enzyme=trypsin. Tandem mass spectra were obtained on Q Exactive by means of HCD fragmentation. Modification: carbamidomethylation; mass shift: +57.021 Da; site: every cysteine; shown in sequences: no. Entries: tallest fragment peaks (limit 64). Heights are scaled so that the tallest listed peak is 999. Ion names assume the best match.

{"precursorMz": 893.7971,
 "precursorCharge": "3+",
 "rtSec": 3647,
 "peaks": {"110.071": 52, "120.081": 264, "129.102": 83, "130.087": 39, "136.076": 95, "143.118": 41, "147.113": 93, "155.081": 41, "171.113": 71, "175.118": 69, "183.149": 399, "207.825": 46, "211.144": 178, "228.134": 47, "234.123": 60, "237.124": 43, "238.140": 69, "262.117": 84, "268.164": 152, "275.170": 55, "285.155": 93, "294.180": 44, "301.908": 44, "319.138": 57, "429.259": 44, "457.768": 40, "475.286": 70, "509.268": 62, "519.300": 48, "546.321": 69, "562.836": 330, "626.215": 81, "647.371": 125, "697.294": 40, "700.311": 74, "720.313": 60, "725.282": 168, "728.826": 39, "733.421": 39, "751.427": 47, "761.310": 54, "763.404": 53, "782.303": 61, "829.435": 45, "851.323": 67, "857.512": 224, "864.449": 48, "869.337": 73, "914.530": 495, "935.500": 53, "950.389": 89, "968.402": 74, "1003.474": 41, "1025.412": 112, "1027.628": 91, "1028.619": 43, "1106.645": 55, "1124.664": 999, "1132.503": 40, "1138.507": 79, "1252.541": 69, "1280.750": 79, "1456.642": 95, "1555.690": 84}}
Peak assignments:
110.07 immonium H
120.08 immonium F
129.10 y1-H2O
130.09 y1-NH3
143.12 internal GL-CO
147.11 y1
155.08 internal GP
171.11 internal GL
183.15 internal PL-CO
211.14 internal PL
228.13 internal LN
234.12 internal NF-CO
262.12 internal NF
268.16 internal PLG
275.17 y3
285.16 internal GLN
319.14 internal NFG
429.26 y9^2
457.77 y10^2
475.29 y5
546.32 y6
562.84 y12^2
626.22 b6
647.37 y7
700.31 b14^2
720.31 b15-NH3^2
725.28 b7
728.83 b15^2
782.30 b8
851.32 b9-H2O
857.51 y9
869.34 b9
914.53 y10
950.39 b10-H2O
968.40 b10
1106.65 y12-H2O
1124.66 y12
1138.51 b12
1252.54 b13
1280.75 y14
1456.64 b15
Putative IDs:
  SDHDGNVGSVGLNFGVPLGPLTATVGAK | 0.99
Modified residues: none
Formula: C117H187N33O39
Mass error: +1.1 ppm
Cleavages seen: 17 of 27
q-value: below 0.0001
Observed mass: 2678.369 Da